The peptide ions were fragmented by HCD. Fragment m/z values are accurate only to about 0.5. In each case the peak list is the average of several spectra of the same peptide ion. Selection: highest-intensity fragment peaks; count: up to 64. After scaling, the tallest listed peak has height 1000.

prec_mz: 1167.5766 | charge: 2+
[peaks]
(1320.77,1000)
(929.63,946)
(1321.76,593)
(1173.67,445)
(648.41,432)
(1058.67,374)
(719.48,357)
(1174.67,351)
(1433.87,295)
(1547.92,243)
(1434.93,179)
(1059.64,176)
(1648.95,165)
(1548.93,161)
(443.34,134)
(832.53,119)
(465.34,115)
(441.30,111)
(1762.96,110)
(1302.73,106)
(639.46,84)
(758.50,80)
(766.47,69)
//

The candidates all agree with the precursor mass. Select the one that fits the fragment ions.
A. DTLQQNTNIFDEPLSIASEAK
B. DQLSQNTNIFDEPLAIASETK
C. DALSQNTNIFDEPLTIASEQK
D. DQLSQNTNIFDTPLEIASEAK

B.

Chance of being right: 99%
Matched peaks: 648.41 is y(6), 719.48 is y(7), 832.53 is y(8), 929.63 is y(9), 1058.67 is y(10), 1173.67 is y(11), 1320.77 is y(12), 1433.87 is y(13), 1547.92 is y(14), 1648.95 is y(15), 1762.96 is y(16), 1302.73 is y(12)-H2O, 1059.64 is y(10) isotope, 1174.67 is y(11) isotope, 1321.76 is y(12) isotope, 1434.93 is y(13) isotope, 1548.93 is y(14) isotope